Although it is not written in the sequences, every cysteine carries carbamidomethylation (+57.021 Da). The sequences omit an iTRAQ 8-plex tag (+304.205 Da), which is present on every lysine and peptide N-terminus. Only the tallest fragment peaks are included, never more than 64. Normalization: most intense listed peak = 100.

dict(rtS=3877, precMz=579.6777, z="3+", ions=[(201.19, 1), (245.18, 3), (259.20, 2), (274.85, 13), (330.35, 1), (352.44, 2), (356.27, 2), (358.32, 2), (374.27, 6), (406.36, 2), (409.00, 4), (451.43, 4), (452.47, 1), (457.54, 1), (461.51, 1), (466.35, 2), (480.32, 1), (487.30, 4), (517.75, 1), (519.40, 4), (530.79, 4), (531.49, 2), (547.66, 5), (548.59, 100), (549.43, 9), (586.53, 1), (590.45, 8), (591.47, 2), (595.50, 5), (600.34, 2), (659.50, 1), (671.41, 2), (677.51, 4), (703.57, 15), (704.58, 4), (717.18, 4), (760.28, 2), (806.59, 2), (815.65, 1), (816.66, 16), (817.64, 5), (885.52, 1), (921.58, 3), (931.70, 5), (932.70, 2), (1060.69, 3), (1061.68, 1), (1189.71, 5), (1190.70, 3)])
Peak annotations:
451.43 y1
548.59 y2
274.85 y2(2+)
677.51 y3
921.58 y5
406.36 b1
519.40 b2
590.45 b3
703.57 b4
816.66 b5
409.00 b5(2+)
931.70 b6
1060.69 b7
1189.71 b8
595.50 b8(2+)
452.47 y1 M+1
549.43 y2 M+1
591.47 b3 M+1
704.58 b4 M+1
817.64 b5 M+1
932.70 b6 M+1
1061.68 b7 M+1
1190.70 b8 M+1
Best candidate: TLALLDEEPK 0.99
Formula: C64[13C]14H133N17[15N]2O24
Theoretical neutral mass: 1736.0181 Da
Bond coverage: 9 of 9
Source protein: Replication factor C subunit 1 (Rfc1, A6JDF1)

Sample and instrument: The sample is from Rattus rattus. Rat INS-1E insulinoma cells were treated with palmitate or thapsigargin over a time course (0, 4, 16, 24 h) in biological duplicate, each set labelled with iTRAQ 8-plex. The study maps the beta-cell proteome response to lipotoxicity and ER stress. Digested with trypsin. Run on LTQ Orbitrap Velos, fragmented with CID. Fragment m/z values are accurate only to about 0.5.